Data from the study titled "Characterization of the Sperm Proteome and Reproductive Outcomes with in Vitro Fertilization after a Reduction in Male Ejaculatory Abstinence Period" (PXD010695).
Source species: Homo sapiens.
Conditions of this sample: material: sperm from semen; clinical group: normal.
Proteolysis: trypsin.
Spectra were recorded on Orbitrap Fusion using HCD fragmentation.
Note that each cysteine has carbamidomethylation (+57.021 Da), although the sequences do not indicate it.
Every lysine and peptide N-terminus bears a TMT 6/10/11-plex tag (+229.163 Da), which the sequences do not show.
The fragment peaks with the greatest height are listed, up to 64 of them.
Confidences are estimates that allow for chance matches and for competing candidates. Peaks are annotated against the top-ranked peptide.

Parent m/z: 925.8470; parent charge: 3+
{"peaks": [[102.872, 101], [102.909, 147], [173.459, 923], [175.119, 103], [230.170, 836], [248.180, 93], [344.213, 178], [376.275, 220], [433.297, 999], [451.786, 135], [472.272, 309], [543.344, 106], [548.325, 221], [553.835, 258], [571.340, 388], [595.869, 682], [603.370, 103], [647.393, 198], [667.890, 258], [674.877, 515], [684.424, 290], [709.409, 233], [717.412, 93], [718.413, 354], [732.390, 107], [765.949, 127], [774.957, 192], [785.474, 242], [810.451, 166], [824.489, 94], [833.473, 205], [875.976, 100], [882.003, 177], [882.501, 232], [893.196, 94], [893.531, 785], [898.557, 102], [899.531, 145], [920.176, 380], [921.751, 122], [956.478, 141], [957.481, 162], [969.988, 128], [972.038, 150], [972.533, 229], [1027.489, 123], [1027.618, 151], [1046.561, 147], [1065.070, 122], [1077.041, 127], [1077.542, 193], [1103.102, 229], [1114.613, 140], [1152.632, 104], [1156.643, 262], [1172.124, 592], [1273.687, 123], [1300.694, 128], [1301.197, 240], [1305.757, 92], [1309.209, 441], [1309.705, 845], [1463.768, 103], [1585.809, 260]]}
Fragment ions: cleaved tag = 230.170; b1 = 344.213; y1 = 376.275; y2 = 433.297; b2 = 472.272; a3 = 543.344; y3 = 548.325; b3 = 571.340; y6++ = 595.869; y4 = 647.393; b4 = 684.424; y8++ = 717.412; b5 = 785.474; y9++ = 810.451; y5 = 833.473; b6 = 898.557; precursor-NH3+++ = 920.176; b12++ = 972.038; b12++ 13C = 972.533; y13++ = 1046.561; b13++ = 1065.070; y14++ = 1103.102; b14++ = 1114.613; y15++ = 1152.632; b8 = 1156.643; b15++ = 1172.124; y7 = 1305.757; b11 = 1585.809
Assignment: NQVLTLEEWQDKWVN(deam)GK (99%)
Formula: C118[13C]12H202N27[15N]3O36
Error: -0.7 ppm
Share of listed intensity explained: 49%
Bond coverage: 15 of 16
Neutral mass: 2774.519 Da